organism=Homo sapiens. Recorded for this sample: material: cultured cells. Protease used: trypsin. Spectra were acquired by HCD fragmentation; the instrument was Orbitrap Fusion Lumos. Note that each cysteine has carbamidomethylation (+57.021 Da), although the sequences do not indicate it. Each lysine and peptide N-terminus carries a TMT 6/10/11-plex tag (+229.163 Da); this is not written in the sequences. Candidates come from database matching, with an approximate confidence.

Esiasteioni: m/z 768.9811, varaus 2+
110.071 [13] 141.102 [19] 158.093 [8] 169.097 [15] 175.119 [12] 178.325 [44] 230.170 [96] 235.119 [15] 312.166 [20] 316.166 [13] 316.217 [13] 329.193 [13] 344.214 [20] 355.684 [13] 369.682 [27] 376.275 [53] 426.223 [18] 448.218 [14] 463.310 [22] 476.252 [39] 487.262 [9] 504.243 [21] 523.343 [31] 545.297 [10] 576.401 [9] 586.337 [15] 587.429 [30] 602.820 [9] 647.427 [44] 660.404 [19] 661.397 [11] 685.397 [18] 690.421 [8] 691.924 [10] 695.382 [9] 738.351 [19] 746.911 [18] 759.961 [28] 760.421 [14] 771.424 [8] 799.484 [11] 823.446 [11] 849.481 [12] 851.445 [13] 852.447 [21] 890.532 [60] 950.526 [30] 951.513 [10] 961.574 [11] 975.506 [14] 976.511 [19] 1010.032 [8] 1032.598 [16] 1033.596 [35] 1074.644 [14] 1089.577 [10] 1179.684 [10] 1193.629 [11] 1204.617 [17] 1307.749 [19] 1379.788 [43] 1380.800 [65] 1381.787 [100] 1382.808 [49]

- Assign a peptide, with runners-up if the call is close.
  KTSDALSK - firm, 99%

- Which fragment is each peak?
  230.170,intact tag
376.275,y1
463.310,y2
576.401,y3
587.429,b1
647.427,y4
849.481,y6
890.532,b4
950.526,y7
961.574,b5
1074.644,b6
Probable second peptide in the scan: NCPHIVVGTPGR [z=2] - y1 175.119, y3 329.193, y5 487.262, b2 504.243, y7 685.397, b4 738.351, y10 1032.598